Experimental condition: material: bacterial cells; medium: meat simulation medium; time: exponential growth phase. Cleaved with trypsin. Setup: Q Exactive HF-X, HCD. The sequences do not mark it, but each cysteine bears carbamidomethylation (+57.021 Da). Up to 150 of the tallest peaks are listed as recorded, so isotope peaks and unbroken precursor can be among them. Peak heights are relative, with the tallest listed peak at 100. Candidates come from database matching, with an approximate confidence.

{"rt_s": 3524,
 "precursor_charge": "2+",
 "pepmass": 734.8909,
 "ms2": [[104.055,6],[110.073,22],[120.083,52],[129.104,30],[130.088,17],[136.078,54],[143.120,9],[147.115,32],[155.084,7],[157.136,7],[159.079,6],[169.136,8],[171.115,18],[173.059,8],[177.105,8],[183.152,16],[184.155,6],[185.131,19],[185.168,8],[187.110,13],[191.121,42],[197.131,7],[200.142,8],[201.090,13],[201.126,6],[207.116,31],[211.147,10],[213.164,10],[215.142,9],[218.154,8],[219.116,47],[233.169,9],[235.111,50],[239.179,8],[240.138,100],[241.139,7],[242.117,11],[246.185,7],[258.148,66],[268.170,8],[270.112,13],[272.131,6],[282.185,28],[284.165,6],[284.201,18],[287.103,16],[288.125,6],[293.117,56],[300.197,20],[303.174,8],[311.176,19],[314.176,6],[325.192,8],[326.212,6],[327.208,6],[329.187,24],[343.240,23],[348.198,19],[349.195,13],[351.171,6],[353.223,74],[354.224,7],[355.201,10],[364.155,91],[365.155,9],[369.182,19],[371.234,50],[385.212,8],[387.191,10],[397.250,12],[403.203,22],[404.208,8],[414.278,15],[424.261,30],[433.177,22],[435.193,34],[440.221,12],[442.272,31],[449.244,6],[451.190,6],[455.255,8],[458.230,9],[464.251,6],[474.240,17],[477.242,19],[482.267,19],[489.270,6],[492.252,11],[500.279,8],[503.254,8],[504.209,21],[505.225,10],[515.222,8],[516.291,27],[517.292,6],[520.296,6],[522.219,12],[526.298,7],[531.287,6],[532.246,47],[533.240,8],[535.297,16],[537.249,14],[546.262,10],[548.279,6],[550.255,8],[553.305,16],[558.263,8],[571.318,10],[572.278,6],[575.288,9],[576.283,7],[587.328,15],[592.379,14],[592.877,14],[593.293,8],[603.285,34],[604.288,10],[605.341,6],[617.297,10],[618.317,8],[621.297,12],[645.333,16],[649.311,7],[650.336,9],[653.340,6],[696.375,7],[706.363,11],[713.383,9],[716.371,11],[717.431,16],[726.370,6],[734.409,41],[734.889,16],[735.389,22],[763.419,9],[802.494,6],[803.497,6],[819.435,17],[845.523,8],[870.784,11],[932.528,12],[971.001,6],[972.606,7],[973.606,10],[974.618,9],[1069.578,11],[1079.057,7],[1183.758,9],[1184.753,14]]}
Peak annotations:
- y1, 147.12
- y2, 218.15
- y3, 349.20
- y7, 819.44
- y8, 932.53
- y9, 1069.58
- y9^2, 535.30
- b1, 173.06
- b2, 287.10
- b4, 537.25
- b5, 650.34
- b6, 763.42
- y1-18, 129.10
- y1-17, 130.09
- y2-18, 200.14
- y2-17, 201.13
- p-17^2, 726.37
- p^2, 734.89
- imm M, 104.06
- imm H, 110.07
- p^2 13C, 735.39
Sequence: (+43.01)-ENIHIILEDMAK 0.40; alternatively something unlisted 0.60
Precursor neutral mass: 1467.767 Da